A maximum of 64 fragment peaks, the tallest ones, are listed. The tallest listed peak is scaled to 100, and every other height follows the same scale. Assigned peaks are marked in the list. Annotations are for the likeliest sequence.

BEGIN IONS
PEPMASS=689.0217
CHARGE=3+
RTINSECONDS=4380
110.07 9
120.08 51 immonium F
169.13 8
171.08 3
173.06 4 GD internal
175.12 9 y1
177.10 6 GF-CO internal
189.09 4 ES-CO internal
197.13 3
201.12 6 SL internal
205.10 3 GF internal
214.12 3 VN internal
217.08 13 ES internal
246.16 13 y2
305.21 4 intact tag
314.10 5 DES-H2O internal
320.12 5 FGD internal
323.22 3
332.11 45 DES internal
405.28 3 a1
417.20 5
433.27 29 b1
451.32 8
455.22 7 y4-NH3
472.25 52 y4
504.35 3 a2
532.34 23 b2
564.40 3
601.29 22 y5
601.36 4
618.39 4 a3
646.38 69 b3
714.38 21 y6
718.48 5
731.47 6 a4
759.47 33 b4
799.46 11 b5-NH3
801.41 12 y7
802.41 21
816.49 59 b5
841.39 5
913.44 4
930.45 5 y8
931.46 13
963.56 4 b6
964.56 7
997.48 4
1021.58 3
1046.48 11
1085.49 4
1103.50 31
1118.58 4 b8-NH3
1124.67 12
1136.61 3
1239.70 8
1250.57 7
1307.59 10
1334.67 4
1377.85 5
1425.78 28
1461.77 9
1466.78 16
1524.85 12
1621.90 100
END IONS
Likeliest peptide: [TMTpro]-QVNLGFGDESLEPEAR (prob. 0.99)
Modified residues: a TMTpro tag on the N-terminus
Chemical formula: C83[13C]7H142N22[15N]2O31
Calculated mass: 2064.0448 Da
Precursor error: -0.8 ppm
Intensity explained: 59%
Bonds covered: 13 of 15
Source protein: Rho GTPase activating protein 23 (Arhgap23, F1M2D4)
Location: 537-552
Measured neutral mass: 2064.043 Da
Order not shown by the fragments: G7-D8, P13-E14

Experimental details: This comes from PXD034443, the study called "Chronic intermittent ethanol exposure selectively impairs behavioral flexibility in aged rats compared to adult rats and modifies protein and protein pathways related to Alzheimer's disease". Sample organism: Rattus norvegicus. The sample: material: hippocampus; time: young adult (8 weeks old at start); tmt mix: ethanol gavage and water gavage rats; fraction: 17. The proteins had been digested by trypsin. Analysis was carried out on Q Exactive HF.